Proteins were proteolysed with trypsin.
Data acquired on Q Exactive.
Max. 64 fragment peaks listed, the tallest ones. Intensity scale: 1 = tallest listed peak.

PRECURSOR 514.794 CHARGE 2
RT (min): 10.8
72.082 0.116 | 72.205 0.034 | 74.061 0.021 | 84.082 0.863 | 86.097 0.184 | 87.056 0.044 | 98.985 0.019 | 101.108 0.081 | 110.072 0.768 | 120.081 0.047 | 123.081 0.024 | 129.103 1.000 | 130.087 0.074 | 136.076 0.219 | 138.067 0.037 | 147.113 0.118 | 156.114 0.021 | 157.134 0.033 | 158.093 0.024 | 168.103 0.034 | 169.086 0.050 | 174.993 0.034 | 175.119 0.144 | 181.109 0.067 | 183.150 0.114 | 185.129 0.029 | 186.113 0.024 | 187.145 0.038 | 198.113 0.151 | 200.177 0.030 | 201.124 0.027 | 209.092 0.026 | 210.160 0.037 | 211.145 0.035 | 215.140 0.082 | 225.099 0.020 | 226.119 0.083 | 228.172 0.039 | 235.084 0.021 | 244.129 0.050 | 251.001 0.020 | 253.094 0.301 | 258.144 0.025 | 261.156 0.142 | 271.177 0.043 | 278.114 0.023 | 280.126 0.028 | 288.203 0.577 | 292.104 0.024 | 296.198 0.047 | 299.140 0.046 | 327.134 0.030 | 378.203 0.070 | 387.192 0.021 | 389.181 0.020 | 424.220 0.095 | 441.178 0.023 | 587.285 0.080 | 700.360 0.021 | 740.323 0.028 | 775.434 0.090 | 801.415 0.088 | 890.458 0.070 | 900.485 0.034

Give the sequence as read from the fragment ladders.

The precursor appears at m/z 514.794 with charge 2+; its neutral mass is 1027.573 Da.

The y-ion series, read from the C-terminus, with a start of 19.018 (water plus a proton):
y1 147.113: +128.095 = K
y2 261.156: +114.043 = N
y3 424.220: +163.064 = Y
y4 587.285: +163.065 = Y
y6 801.415: +214.130 = a gap that could be L/I + T
y7 900.485: +99.070 = V
The gap from the last y ion to the whole peptide (MH+) is 128.10, which corresponds to K

Partial sequence: KV<gap 214.130>YYNK.

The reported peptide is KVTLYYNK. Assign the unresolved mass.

The gap of 214.130 is TL, calculated 214.132.
Whole peptide: calculated 1027.570 Da, measured 1027.573.

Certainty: firm
Peak assignments:
y1-H2O	129.10
K-NH3 immonium	84.08
Y immonium	136.08
L/I immonium	86.10
y2	261.16
y1	147.11
V immonium	72.08
y3	424.22
y6	801.42
a1	101.11
y4	587.29
y1-NH3	130.09
internal TLY	378.20
y2-NH3	244.13
N immonium	87.06
b2	228.17
b2-H2O	210.16
b2-NH3	211.15
y7	900.49
a2	200.18
internal YYN	441.18
T immonium	74.06